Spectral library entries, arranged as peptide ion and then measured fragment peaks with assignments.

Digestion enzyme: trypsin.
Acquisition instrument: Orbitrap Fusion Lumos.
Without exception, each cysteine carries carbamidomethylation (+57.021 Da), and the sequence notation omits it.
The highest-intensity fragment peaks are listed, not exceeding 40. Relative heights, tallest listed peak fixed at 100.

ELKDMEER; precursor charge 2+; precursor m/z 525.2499
129.102	24	?
141.103	3	?
169.097	4	?
175.119	19	y_1+
185.092	4	?
185.165	4	?
195.113	3	?
197.129	4	?
215.140	10	a_2+
266.151	4	?
272.173	9	?
304.162	9	y_2+
400.232	15	?
433.205	4	y_3+
451.231	8	?
468.245	4	b_4-H2O+
481.268	4	?
503.282	5	?
508.240	4	?
516.251	9	precursor-H2O++
560.316	5	?
561.292	4	?
563.296	4	?
564.246	18	y_4+
638.302	7	?
679.277	42	y_5+
688.378	6	?
774.342	5	?
785.428	72	?
790.348	7	y_6-NH3+
792.367	7	?
807.367	31	y_6+
856.465	18	?
893.483	8	?
920.447	8	y_7+
953.521	37	?
989.549	14	?
1007.559	4	?
1032.529	24	?
1050.574	100	?
Estimated confidence: 99%